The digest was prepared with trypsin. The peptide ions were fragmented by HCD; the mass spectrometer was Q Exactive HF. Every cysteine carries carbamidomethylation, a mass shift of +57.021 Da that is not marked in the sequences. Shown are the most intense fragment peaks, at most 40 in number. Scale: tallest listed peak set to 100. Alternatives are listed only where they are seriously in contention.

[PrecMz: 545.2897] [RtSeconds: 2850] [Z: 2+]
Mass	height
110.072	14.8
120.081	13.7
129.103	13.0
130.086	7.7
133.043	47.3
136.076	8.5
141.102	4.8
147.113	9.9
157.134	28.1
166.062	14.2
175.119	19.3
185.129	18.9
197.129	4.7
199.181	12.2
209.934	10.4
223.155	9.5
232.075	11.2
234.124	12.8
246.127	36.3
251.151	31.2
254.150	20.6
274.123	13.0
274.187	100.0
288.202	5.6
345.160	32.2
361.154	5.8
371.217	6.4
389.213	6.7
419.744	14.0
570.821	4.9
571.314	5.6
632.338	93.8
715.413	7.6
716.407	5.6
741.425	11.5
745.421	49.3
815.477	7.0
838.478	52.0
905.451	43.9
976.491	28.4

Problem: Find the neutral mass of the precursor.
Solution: 1088.565 Da [(m/z − 1.00728) × 2].

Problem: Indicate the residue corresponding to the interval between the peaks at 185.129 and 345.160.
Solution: The gap comes to 160.031. The residue that fits is cysteine (C) with carbamidomethylation, residue mass 160.031.

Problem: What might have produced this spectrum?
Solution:
- IACLSGVDVR, probability 99%

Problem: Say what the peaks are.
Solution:
175.119 y1
274.187 y2
389.213 y3
632.338 y6
745.421 y7
905.451 y8
976.491 y9
185.129 b2
345.160 b3
157.134 a2
232.075 int AC
246.127 int CL-CO
274.123 int CL
361.154 int CLS
133.043 imm C(cam)

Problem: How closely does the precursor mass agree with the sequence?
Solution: The calculated value is m/z 545.2897, and the resulting error is 0.0 ppm.

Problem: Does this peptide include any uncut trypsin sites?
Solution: No.

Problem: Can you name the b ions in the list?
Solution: b2 and b3.